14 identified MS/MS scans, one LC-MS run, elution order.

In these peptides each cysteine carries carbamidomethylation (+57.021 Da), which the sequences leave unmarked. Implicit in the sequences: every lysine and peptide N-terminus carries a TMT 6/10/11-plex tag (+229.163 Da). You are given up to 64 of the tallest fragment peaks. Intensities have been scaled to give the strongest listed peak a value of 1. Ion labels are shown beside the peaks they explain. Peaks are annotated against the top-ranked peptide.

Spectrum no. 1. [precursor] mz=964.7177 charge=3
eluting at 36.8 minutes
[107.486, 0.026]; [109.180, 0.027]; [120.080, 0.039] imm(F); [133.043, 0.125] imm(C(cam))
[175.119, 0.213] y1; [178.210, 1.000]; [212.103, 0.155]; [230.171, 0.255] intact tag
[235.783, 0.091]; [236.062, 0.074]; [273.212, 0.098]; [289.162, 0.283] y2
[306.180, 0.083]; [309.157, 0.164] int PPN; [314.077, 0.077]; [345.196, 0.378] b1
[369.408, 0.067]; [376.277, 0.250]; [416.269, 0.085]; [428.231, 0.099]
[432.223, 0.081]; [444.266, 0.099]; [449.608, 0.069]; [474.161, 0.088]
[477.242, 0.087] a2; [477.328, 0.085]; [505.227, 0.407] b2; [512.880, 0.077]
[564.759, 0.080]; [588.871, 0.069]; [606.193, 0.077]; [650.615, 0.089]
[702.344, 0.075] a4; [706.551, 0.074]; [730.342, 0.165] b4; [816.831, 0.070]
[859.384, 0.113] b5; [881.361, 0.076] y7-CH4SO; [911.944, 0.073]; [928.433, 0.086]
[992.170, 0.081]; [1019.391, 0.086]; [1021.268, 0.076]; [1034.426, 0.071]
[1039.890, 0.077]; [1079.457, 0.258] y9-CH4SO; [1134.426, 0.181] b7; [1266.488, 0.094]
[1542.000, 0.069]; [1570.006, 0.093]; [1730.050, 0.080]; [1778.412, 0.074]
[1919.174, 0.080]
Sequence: DCPQECDCPPNFPTAM(ox)YCDNR
Confidence: 90%
PTMs: oxidation on M16
Precursor error: +1.1 ppm
Share of listed intensity explained: 41%
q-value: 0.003
Protein match: Fibromodulin (Fmod, P50608)
Observed mass: 2891.131 Da

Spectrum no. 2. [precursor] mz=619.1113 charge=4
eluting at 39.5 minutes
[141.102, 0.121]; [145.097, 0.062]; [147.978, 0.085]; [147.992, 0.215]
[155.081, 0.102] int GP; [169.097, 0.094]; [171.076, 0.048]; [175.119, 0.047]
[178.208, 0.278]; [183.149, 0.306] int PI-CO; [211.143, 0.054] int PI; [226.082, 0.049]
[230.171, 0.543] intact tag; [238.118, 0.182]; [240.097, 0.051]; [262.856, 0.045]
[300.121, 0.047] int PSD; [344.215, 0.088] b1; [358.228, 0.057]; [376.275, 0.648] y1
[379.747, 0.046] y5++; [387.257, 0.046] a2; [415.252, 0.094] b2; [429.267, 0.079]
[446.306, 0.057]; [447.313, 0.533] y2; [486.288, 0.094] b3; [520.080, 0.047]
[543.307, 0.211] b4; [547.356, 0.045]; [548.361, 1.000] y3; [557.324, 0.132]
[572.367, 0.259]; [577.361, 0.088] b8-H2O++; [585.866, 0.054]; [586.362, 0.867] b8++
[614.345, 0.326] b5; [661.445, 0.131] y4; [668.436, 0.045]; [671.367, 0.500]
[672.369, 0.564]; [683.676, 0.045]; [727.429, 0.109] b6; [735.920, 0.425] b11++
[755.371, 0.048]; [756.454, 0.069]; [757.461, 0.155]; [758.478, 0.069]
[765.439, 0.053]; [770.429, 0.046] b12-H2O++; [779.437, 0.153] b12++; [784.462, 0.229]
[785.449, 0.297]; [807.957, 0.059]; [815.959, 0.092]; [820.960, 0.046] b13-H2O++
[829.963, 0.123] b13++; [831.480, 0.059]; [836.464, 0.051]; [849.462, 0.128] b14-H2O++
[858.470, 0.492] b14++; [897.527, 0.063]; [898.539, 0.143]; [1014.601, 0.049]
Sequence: NAAGAISKPSDSTGPITAK
Confidence: 99%
PTMs: only the fixed ones
Precursor error: +0.2 ppm
Share of listed intensity explained: 59%
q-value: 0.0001
Protein match: Titin (Ttn, A2ASS6)
Observed mass: 2472.416 Da

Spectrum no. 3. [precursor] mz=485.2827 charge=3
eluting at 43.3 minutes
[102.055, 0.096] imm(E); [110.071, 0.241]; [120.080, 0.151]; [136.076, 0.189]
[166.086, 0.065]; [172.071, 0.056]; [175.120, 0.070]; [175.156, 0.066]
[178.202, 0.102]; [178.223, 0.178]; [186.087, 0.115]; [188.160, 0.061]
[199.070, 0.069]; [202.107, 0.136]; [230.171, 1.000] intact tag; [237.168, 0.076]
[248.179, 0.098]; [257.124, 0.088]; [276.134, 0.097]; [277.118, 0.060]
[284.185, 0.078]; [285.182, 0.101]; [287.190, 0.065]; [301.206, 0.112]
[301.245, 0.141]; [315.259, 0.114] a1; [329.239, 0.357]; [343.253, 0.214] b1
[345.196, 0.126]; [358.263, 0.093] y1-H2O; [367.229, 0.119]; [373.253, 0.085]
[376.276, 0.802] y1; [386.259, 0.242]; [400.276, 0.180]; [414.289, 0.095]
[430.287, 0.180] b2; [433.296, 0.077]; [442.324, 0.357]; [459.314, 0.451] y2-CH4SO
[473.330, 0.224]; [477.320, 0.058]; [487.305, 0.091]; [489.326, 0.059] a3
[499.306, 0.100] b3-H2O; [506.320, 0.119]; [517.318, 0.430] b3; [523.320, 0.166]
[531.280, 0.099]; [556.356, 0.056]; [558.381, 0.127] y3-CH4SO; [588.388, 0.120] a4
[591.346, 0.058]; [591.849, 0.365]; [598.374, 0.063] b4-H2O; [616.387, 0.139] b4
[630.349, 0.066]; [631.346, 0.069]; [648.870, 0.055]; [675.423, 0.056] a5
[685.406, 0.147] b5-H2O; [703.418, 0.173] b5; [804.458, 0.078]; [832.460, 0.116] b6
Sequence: ISSVSEVM(ox)K
Confidence: 99%
PTMs: oxidation on M8
Precursor error: -0.1 ppm
Share of listed intensity explained: 45%
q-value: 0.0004
Protein match: MICOS complex subunit Mic60 (Immt, Q8CAQ8)
Observed mass: 1452.826 Da

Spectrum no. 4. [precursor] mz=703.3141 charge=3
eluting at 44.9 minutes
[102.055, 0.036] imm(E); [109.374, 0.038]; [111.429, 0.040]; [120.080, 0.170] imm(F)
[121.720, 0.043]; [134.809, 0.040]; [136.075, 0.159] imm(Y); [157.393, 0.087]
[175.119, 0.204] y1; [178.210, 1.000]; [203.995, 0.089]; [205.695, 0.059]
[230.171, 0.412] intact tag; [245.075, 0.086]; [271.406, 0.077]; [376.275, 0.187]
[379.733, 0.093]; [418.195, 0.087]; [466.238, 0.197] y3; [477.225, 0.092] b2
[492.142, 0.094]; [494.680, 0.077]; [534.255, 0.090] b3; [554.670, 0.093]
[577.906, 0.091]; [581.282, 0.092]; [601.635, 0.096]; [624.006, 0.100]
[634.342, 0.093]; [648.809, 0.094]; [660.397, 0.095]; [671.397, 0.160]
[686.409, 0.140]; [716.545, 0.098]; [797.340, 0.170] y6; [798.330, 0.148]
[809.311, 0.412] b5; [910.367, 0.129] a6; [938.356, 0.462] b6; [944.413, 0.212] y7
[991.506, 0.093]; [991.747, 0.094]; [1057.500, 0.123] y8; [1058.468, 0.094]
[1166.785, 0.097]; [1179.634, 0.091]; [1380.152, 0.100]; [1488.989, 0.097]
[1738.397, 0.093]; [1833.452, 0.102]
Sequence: CSGCDEIIFSEDYQR
Confidence: 99%
PTMs: only the fixed ones
Precursor error: +0.7 ppm
Share of listed intensity explained: 40%
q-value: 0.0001
Protein match: LIM and cysteine-rich domains protein 1 (Lmcd1, Q8VEE1)
Observed mass: 2106.920 Da

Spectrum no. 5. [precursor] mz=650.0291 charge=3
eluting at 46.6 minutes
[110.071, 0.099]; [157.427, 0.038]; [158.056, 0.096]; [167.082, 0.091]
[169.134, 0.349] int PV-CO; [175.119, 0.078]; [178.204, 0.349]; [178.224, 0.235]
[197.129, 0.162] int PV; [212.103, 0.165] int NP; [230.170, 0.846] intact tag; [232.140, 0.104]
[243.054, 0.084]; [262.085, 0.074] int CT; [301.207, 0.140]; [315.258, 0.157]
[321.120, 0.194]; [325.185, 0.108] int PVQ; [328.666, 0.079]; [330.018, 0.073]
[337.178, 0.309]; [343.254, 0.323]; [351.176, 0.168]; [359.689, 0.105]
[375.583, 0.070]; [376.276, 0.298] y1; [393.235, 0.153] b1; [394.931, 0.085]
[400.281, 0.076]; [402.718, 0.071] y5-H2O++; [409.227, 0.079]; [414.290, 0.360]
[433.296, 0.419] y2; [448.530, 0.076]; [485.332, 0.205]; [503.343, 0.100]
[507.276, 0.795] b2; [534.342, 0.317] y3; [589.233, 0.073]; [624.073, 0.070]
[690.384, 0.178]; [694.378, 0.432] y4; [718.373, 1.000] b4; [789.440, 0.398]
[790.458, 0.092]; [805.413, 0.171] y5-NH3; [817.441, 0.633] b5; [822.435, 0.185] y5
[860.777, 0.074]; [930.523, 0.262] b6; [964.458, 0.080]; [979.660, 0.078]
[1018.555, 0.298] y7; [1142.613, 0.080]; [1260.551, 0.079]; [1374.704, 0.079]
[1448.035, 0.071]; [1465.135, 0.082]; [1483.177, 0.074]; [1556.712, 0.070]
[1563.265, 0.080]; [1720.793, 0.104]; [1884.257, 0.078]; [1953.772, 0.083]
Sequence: YNPNVLPVQCTGK
Confidence: 99%
PTMs: only the fixed ones
Precursor error: +0.1 ppm
Share of listed intensity explained: 54%
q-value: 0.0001
Protein match: Sodium/potassium-transporting ATPase subunit beta-1 (Atp1b1, P14094)
Observed mass: 1947.065 Da

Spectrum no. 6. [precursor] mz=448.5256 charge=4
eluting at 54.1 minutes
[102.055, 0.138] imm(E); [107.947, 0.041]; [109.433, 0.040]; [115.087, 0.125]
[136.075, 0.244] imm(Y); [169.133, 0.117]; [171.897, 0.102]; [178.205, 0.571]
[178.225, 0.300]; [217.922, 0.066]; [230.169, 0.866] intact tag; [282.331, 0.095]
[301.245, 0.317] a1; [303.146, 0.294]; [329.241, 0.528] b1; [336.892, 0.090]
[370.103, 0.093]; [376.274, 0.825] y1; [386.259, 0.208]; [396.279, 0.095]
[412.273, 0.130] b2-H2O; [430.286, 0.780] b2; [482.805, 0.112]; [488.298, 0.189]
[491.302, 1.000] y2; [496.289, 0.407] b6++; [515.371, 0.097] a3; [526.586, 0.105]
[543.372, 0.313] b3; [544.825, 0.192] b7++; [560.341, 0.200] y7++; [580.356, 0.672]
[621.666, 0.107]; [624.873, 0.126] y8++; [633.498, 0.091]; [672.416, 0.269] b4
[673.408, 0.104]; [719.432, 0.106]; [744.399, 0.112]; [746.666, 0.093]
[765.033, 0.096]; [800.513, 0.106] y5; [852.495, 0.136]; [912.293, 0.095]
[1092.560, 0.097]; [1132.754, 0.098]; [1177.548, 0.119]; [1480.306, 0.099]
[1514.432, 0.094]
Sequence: VTLEYRPVIDK
Confidence: 99%
PTMs: only the fixed ones
Precursor error: +1.4 ppm
Share of listed intensity explained: 58%
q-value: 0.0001
Protein match: Succinate dehydrogenase [ubiquinone] flavoprotein subunit, mitochondrial (Sdha, Q8K2B3)
Observed mass: 1790.073 Da

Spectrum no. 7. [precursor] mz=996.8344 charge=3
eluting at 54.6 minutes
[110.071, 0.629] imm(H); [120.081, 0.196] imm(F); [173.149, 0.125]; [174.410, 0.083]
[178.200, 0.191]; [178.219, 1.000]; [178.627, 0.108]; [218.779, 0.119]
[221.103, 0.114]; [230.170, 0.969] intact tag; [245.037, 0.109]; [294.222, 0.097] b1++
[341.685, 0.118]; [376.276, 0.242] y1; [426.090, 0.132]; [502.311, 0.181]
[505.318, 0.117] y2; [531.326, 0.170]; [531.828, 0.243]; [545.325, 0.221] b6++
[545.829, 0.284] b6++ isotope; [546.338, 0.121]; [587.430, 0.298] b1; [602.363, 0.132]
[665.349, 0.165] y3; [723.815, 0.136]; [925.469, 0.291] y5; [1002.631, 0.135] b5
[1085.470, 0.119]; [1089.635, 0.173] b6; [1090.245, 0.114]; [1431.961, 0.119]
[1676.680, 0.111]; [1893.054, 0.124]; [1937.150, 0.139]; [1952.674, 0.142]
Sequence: KPFGNSLFHM(ox)EDGEPYCEK
Confidence: 90%
PTMs: oxidation on M10
Precursor error: +1.6 ppm
Share of listed intensity explained: 49%
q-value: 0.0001
Protein match: LIM domain-binding protein 3 (Ldb3, Q9JKS4)
Observed mass: 2987.481 Da

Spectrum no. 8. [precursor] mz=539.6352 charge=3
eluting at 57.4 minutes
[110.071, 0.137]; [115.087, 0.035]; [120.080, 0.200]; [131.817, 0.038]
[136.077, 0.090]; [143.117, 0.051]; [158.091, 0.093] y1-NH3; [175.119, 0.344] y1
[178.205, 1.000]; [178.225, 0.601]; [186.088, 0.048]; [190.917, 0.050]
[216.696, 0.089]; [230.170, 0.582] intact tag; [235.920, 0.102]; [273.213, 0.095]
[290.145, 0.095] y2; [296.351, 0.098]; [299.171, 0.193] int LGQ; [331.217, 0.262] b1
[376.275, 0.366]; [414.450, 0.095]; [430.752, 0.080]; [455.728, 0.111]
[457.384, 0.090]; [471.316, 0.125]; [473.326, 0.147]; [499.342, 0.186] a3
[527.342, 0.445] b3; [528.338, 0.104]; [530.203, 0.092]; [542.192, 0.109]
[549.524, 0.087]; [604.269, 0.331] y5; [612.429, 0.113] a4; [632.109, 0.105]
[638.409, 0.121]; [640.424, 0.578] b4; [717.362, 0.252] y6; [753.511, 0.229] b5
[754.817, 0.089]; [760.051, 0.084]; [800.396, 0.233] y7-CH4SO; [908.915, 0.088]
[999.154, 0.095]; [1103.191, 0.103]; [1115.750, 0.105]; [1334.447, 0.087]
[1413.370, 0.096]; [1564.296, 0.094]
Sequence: TPVLLM(ox)LGQEDR
Confidence: 99%
PTMs: oxidation on M6
Precursor error: +1.9 ppm
Share of listed intensity explained: 44%
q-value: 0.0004
Protein match: Acylamino-acid-releasing enzyme (Apeh, Q8R146)
Observed mass: 1615.884 Da

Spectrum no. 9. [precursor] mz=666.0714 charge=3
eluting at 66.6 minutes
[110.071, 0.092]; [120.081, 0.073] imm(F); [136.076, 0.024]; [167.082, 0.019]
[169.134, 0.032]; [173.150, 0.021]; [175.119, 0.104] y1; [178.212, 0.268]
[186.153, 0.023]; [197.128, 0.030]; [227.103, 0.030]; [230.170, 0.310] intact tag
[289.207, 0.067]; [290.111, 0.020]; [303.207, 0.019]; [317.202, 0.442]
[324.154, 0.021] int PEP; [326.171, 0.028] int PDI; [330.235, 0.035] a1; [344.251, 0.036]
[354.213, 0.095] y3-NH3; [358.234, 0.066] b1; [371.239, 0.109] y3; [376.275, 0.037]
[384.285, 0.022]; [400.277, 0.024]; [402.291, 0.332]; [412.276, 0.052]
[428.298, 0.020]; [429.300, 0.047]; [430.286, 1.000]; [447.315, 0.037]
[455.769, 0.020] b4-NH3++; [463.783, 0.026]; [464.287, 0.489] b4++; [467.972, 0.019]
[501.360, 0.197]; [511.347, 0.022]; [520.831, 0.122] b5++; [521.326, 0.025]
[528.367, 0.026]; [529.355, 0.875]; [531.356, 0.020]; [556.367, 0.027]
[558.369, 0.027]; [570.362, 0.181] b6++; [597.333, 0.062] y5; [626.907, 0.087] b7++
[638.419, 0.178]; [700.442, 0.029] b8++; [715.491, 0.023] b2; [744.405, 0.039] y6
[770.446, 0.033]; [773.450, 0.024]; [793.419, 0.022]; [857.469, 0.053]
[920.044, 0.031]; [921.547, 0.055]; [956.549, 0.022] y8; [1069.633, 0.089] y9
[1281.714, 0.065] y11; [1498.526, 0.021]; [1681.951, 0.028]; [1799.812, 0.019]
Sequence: QKPDIVLFPEPVR
Confidence: 99%
PTMs: only the fixed ones
Precursor error: +0.0 ppm
Share of listed intensity explained: 32%
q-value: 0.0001
Protein match: Titin (Ttn, A2ASS6)
Observed mass: 1995.192 Da

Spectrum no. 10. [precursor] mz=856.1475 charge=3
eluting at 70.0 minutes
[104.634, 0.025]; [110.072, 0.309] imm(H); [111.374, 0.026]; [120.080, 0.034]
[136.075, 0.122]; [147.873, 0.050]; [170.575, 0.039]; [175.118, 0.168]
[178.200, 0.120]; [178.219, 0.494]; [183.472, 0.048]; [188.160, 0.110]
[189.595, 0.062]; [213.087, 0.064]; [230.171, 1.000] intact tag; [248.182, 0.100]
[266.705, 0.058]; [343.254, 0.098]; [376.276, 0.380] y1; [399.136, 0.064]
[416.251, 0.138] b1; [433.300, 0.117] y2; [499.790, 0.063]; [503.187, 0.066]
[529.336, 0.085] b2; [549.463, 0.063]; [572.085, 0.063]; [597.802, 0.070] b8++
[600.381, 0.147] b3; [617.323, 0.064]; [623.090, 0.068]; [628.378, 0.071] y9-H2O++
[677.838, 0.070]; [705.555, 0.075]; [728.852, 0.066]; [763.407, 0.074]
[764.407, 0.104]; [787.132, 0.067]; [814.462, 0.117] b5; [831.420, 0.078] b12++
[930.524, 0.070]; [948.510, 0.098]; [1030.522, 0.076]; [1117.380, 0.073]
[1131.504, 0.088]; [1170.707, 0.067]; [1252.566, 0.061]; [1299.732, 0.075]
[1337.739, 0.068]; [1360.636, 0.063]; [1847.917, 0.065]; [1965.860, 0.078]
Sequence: WLAVDHENVRPDM(ox)VLLGK
Confidence: 90%
PTMs: oxidation on M13
Precursor error: +2.5 ppm
Share of listed intensity explained: 42%
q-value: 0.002
Protein match: Ornithine aminotransferase, mitochondrial (Oat, P29758)
Observed mass: 2565.421 Da

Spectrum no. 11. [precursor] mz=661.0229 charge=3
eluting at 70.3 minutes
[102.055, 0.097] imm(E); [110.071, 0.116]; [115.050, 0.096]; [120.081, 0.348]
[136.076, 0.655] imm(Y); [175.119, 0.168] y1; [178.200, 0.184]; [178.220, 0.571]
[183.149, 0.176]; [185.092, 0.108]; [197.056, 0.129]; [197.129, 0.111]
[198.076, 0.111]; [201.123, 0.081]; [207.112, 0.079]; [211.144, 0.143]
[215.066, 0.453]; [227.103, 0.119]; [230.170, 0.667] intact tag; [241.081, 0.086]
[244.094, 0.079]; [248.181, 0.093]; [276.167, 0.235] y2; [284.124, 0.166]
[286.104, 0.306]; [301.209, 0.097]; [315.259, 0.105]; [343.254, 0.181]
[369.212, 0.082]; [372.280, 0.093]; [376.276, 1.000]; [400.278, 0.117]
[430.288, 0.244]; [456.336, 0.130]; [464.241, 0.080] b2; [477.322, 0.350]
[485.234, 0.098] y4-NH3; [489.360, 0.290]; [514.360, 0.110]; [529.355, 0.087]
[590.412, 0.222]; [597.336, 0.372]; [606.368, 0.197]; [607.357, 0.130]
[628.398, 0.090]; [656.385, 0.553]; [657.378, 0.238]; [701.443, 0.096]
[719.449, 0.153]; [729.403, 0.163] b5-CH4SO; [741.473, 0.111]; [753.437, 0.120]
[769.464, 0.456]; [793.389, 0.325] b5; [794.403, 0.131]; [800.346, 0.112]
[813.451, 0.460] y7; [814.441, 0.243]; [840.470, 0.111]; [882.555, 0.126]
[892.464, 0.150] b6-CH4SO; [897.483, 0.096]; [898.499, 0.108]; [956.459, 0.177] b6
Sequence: SM(ox)LSEYIVPLTPETR
Confidence: 90%
PTMs: oxidation on M2
Precursor error: +1.4 ppm
Share of listed intensity explained: 24%
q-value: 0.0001
Protein match: Ryanodine receptor 1 (Ryr1, E9PZQ0)
Observed mass: 1980.047 Da
Probable second peptide in the scan: LSPELLTTGSFETK (3+, m/z 661.05): y1 376.276, b2 430.288, y2 477.322, y3 606.368, b4 656.385, y4 753.437, b5 769.464, y5 840.470, b6 882.555, y6 897.483

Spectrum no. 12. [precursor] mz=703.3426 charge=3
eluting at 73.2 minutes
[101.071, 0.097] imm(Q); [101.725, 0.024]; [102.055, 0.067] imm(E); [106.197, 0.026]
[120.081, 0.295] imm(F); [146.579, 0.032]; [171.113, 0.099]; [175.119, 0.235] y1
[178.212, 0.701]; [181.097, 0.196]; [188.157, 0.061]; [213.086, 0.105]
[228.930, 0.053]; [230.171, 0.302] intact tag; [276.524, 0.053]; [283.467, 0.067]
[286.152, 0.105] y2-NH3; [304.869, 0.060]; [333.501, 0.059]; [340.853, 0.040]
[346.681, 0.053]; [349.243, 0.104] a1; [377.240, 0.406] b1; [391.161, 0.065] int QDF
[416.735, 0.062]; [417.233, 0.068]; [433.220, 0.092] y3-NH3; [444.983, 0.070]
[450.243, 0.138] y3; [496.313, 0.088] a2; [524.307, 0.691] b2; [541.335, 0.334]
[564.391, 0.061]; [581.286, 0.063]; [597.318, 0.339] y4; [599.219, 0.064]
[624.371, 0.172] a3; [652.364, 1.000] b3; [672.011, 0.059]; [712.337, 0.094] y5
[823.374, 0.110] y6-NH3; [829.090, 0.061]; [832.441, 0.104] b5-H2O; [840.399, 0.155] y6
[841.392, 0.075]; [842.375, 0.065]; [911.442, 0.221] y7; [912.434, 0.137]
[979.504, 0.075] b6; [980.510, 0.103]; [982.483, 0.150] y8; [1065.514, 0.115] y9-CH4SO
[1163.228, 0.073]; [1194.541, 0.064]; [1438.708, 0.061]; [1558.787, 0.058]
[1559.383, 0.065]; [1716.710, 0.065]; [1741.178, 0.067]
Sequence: FFQPTEM(ox)AAQDFFQR
Confidence: 99%
PTMs: oxidation on M7
Precursor error: +1.1 ppm
Share of listed intensity explained: 61%
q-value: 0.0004
Protein match: AP-2 complex subunit alpha-1 (Ap2a1, P17426)
Observed mass: 2107.006 Da

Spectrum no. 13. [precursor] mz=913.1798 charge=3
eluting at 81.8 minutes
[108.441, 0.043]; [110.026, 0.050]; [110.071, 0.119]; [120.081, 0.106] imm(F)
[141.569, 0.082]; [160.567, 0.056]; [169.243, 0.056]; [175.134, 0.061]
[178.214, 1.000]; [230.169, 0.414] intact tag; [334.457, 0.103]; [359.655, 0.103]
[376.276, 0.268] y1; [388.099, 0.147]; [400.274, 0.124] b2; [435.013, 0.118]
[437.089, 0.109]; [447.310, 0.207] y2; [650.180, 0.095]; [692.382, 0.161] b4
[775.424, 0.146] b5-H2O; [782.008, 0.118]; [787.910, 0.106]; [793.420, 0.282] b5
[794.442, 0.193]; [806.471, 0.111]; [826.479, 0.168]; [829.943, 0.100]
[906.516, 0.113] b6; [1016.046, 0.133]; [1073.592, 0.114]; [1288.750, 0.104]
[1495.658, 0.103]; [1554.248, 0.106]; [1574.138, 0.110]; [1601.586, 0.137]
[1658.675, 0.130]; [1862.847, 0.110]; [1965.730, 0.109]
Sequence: AVYETIPLSPGM(ox)GDLLQFIAK
Confidence: 90%
PTMs: oxidation on M12
Precursor error: -0.1 ppm
Share of listed intensity explained: 31%
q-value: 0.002
Protein match: Phosphoethanolamine/phosphocholine phosphatase (Phospho1, Q8R2H9)
Observed mass: 2736.518 Da

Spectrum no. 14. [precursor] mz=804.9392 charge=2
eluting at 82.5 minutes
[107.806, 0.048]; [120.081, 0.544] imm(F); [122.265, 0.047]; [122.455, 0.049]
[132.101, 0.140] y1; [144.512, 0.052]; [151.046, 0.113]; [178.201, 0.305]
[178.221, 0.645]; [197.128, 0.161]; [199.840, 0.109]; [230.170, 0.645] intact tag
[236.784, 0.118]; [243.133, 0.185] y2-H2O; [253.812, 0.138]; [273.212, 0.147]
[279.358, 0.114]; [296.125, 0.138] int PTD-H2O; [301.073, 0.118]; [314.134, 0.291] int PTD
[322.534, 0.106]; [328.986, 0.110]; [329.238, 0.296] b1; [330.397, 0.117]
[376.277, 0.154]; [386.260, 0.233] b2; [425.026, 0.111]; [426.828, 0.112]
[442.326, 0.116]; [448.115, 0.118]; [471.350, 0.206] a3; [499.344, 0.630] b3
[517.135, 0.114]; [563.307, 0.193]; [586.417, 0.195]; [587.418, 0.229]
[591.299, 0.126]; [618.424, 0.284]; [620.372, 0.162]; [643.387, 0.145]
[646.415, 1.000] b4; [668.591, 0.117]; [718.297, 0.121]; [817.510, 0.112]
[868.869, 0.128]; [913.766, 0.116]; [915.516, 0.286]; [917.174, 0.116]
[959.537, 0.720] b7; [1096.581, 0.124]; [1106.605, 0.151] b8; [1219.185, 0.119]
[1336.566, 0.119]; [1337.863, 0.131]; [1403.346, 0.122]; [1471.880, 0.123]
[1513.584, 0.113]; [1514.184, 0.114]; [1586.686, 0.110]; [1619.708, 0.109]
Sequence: VGLFPTDFLEEI
Confidence: 99%
PTMs: only the fixed ones
Precursor error: -0.7 ppm
Share of listed intensity explained: 43%
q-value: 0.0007
Protein match: SH3 and cysteine-rich domain-containing protein 3 (Stac3, Q8BZ71)
Observed mass: 1607.864 Da

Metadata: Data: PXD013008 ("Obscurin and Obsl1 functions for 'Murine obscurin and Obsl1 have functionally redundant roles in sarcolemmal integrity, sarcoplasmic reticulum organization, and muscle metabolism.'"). Organism of origin: Mus musculus. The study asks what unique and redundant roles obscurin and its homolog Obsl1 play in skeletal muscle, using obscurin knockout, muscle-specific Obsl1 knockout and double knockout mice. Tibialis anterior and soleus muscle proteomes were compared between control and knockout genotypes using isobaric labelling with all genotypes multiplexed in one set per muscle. Sample conditions: run type: fraction series; material: tibialis anterior muscle. The peptides result from digestion with trypsin. Run on LTQ Orbitrap Elite, fragmented with HCD.